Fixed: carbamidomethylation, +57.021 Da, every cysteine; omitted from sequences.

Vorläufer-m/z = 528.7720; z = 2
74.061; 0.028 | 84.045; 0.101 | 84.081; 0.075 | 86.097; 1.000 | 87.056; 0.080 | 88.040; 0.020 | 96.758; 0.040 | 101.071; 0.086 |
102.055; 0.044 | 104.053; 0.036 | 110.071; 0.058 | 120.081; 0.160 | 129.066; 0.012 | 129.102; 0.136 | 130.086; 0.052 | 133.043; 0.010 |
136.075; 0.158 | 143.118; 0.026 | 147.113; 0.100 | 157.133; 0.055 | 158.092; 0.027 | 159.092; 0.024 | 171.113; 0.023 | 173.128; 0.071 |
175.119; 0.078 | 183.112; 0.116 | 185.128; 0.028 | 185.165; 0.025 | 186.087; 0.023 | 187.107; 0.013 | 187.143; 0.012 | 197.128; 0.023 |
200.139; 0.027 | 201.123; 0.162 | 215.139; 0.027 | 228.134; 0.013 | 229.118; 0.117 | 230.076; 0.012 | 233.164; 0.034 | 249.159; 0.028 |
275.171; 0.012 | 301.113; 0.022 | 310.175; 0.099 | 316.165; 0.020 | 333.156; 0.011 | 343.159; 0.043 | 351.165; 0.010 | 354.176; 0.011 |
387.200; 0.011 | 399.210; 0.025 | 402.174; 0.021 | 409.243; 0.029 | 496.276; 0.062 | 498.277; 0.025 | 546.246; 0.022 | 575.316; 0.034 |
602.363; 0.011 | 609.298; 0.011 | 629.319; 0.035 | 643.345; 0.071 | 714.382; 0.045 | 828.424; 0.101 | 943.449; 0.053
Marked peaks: 147.113: y1 +K, 310.175: y2 +Y, 409.243: y3 +V, 496.276: y4 +S, 643.345: y5 +F, 714.382: y6 +A, 828.424: y7 +N, 943.449: y8 +D, 229.118: b2 +LD, 343.159: b3 +N, 129.102: y1-H2O, 130.086: y1-NH3, 201.123: a2, 158.092: internal-NA-CO, 186.087: internal-NA, 187.107: internal-SV, 230.076: internal-DN, 301.113: internal-DNA, 333.156: internal-NAF, 84.081: Imm-K-NH3, 86.097: Imm-L/I, 87.056: Imm-N, 88.040: Imm-D, 120.081: Imm-F, 136.075: Imm-Y
Leading candidate: LDNAFSVYK, 0.99
PTMs: none
Molecular formula: C49H73N11O15
Matched intensity: 68%
Backbone bonds with an ion: 8 of 8
Protein match: Succinate dehydrogenase [ubiquinone] iron-sulfur subunit, mitochondrial (TRIADDRAFT_63313, B3RZ71)
Protein positions: 232-240
Measured neutral mass: 1055.529 Da
Residues the ladder does not order: none

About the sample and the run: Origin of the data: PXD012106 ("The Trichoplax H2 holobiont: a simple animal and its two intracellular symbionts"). The sample is from Trichoplax sp. H2. Conditions of this sample: material: whole animals. Digest: trypsin. The fragmentation method was HCD, and the measurements were made on Q Exactive.